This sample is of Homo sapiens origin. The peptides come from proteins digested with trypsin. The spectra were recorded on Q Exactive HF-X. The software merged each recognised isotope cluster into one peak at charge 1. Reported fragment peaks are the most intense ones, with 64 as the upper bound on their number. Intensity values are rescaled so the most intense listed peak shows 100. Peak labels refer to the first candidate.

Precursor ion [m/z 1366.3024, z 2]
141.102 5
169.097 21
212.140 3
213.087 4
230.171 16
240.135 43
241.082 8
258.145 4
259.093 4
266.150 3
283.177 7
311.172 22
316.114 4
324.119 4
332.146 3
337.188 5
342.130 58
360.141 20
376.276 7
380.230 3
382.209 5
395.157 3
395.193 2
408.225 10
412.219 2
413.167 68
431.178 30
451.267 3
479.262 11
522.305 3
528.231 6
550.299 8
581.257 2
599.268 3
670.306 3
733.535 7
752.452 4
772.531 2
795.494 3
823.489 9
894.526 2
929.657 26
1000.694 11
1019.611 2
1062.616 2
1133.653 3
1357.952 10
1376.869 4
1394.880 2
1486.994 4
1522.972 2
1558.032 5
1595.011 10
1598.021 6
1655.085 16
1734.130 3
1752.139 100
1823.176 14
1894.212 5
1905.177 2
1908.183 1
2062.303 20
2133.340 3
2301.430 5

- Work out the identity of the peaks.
  y1 = 376.28; y2 = 733.54; y4 = 929.66; y5 = 1000.69; y6 = 1357.95; y7 = 1486.99; y8 = 1558.03; y9 = 1655.09; y10 = 1752.14; y11 = 1823.18; y12 = 1894.21; y14 = 2062.30; y15 = 2133.34; y17 = 2301.43; b2 = 259.09; b3 = 360.14; b4 = 431.18; b5 = 528.23; b6 = 599.27; b7 = 670.31; y10-H2O = 1734.13; b2-H2O = 241.08; b3-H2O = 342.13; b4-H2O = 413.17; b6-H2O = 581.26; a3 = 332.15; int(AP-CO) = 141.10; int(AP) = 169.10; int(APA) = 240.14; int(APP) = 266.15; int(APAA) = 311.17; int(PAAP) = 337.19; int(PPAE) = 395.19; int(PAAPA) = 408.23; int(PAAPAA) = 479.26; int(PPAEK(tmt)) = 752.45; int(PPAEK(tmt)A) = 823.49; intact tag = 230.17

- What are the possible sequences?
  {"(ac)-SETAPAAPAAAPPAEK(tmt)APVK(tmt)K(tmt)": "almost certain"}

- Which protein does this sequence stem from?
  Histone H1.2 (H1-2, P16403), residues 2 to 22.

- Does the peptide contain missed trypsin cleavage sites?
  Yes, 2: after K16 and K20.

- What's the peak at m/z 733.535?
  m/z 733.535 is due to y2, that is, the last 2 residues (KK), charge 1+.